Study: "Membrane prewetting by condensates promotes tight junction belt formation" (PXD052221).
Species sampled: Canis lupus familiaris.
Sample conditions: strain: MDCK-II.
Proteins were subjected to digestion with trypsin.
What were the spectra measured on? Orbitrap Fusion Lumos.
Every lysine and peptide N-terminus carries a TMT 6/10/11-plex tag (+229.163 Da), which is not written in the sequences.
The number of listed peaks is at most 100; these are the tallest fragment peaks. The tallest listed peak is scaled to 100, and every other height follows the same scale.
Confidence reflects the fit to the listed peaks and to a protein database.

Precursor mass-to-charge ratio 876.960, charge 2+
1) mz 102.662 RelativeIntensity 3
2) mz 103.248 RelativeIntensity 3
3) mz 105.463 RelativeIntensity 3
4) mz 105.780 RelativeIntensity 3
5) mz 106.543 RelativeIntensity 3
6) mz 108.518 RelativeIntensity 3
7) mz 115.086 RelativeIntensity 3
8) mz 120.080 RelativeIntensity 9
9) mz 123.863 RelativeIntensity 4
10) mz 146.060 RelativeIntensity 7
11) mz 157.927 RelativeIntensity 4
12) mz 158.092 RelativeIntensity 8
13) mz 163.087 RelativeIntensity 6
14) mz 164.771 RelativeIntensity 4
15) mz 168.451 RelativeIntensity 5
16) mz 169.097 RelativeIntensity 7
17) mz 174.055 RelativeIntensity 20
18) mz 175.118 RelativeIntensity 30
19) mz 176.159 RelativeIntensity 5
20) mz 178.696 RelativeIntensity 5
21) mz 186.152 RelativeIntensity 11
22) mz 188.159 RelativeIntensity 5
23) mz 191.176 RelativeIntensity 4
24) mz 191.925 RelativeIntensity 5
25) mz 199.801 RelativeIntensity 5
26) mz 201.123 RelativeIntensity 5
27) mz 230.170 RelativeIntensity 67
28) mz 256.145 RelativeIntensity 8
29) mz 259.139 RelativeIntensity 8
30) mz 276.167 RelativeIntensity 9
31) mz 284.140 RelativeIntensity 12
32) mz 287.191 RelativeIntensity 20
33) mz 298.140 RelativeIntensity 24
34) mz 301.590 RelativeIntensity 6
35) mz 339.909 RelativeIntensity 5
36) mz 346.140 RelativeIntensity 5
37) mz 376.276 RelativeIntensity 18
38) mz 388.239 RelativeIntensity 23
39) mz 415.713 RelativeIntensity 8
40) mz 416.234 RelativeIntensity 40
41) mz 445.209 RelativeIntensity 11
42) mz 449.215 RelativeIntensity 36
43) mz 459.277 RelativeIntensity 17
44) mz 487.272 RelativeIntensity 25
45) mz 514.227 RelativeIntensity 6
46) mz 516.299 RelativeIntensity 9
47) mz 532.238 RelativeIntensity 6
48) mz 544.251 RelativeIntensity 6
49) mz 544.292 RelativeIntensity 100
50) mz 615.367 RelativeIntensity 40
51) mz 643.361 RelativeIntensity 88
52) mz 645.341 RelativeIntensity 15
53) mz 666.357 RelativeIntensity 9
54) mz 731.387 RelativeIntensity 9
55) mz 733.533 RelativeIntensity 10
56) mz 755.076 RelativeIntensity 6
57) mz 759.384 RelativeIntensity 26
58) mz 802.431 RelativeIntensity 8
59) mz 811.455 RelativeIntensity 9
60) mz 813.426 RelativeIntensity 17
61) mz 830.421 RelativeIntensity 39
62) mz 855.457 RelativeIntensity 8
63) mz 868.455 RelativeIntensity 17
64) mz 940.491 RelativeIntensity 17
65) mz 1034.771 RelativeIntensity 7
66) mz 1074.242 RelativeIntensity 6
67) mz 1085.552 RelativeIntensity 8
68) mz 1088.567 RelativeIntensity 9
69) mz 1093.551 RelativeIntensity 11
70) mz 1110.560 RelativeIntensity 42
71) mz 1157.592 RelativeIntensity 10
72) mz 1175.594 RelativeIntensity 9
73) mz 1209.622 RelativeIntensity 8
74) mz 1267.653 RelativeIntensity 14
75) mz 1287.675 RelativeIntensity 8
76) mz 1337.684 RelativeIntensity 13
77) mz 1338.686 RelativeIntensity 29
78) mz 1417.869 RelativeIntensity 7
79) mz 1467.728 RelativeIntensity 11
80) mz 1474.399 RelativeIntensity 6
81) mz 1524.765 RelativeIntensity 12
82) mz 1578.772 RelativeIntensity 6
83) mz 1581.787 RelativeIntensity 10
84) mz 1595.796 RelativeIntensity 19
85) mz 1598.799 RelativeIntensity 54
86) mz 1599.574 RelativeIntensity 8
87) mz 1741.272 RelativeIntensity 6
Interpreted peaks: {"175.118": "y(1)", "276.167": "y(2)", "666.357": "y(5)", "813.426": "y(6)", "1110.560": "y(9)", "1209.622": "y(10)", "1337.684": "y(12)", "287.191": "b(1)", "416.234": "b(2)", "487.272": "b(3)", "544.292": "b(4)", "643.361": "b(5)", "811.455": "b(7)", "940.491": "b(8)", "1287.675": "b(11)", "158.092": "y(1)-NH3", "259.139": "y(2)-NH3", "449.215": "y(3)-NH3", "388.239": "a(2)", "459.277": "a(3)", "516.299": "a(4)", "615.367": "a(5)", "169.097": "int. PA", "201.123": "int. SI", "298.140": "int. PAE", "445.209": "int. PAEF", "532.238": "int. PAEFS", "120.080": "F immonium", "230.170": "cleaved tag"}
Proposed peptide: GEAGVPAEFSIW[Trp->Kynurenin]TR [highly likely, 90%]
PTMs: oxidation to kynurenine on W12
Elemental formula: C76[13C]4H122N19[15N]O24
Backbone bonds with an ion: 11 of 13
Source protein: Filamin B (FLNB, A0A8C0PEU4)
Protein's organism: Canis lupus
Measured neutral mass: 1751.905 Da
Order taken from the database: P6-A7, S10-I11